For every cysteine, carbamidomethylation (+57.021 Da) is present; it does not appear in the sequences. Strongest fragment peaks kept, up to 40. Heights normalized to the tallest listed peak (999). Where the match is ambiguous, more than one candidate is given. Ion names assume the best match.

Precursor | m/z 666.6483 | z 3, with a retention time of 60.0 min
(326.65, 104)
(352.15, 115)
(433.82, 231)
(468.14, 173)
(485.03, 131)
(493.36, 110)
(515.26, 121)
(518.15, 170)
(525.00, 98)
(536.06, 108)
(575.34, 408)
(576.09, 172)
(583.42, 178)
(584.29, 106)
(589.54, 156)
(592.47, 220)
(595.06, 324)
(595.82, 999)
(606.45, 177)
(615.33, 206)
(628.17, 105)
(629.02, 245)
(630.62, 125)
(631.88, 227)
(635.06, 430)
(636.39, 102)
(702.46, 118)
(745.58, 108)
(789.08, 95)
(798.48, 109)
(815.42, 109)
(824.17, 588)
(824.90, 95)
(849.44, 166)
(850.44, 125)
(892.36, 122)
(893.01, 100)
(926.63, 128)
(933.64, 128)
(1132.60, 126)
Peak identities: 849.44 (y8) | 1132.60 (y11) | 702.46 (y13(2+)) | 824.17 (y15(2+)) | 892.36 (y16(2+)) | 352.15 (b3) | 595.06 (b5) | 433.82 (b7(2+)) | 575.34 (b10(2+)) | 631.88 (b11(2+)) | 789.08 (b13(2+)) | 926.63 (b16(2+)) | 518.15 (y10(2+) or b9(2+))
Interpretation: DVHNERDPADIKWSTSGA
How sure: confident
PTMs: none
Explained intensity: 37%
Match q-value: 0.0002
Protein match: Glyceraldehyde-3-phosphate dehydrogenase 1 (tdh1, P78958)
Protein positions: 75-92
Precursor neutral mass: 1996.923 Da
Order taken from the database: D1-V2, N4-E5, R6-D7, P8-D10, K12-W13, S14-S16, G17-A18

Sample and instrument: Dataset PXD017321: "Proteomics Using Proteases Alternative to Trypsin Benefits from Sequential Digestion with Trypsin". Sample from Schizosaccharomyces pombe OY26. The sample: strain: oy26; material: whole cell lysate; extract: in-gel digest with AspN. Digestion of the proteins employed Asp-N. The instrument was LTQ Orbitrap Elite, and the fragmentation method was CID. Fragment m/z values are accurate only to about 0.5.